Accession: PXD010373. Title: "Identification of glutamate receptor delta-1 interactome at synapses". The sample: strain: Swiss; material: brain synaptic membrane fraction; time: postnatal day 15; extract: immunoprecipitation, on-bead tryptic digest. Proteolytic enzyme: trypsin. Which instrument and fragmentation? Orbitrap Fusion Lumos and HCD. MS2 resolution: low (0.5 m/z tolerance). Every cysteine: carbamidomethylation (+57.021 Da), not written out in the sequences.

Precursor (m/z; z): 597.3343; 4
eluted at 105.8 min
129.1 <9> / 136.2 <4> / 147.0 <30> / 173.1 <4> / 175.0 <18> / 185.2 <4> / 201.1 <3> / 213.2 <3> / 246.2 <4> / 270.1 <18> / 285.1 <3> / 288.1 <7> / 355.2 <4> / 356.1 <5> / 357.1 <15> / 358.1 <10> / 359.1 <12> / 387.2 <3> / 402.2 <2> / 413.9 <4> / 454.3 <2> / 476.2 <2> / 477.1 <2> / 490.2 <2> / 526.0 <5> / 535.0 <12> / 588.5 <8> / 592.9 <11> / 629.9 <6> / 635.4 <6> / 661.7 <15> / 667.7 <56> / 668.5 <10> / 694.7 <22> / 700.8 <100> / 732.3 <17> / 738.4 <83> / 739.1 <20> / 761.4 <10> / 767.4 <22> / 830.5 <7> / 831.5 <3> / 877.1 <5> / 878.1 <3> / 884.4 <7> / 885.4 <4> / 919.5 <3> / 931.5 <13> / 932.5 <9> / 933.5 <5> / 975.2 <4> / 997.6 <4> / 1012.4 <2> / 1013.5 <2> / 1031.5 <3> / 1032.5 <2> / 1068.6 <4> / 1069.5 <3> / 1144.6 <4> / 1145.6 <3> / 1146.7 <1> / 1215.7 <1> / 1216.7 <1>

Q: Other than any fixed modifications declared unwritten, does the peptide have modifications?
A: No, there is none to report.

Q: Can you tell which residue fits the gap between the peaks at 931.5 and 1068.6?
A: A residue mass of 137.1, that of histidine (H), matches the observed gap of 137.1.

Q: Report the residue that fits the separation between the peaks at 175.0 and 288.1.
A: The distance between the peaks is 113.1, which fits the residue mass of leucine or isoleucine (L/I), 113.1.

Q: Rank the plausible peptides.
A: SSLVLRDMGVIFHTIEQLTVK - 0.99

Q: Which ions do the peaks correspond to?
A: y18 3+ at 700.8; y19 3+ at 738.4; y17 3+ at 667.7; y1 at 147.0; y20 3+ at 767.4; y18-H2O 3+ or y18-NH3 3+ at 694.7; b3-H2O at 270.1; b2 at 175.0; y17-H2O 3+ or y17-NH3 3+ at 661.7; y8 at 931.5; y6 2+ or a4 at 359.1; y9 2+ at 535.0; precursor-H2O 4+ at 592.9; y20-H2O 3+ or y20-NH3 3+ at 761.4; y1-H2O at 129.1; y8 M+1 at 932.5; y5 at 588.5; b3 at 288.1; b8-H2O at 884.4; y7 at 830.5; y9 at 1068.6; y2 at 246.2; y7 M+1 at 831.5; y9 M+1 at 1069.5; b4 at 387.2; y10 at 1215.7

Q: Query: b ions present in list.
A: b2, b3 and b4.

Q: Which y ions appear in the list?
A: y1, y2, y5, y7, y8, y9, y10, y17, y18, y19 and y20.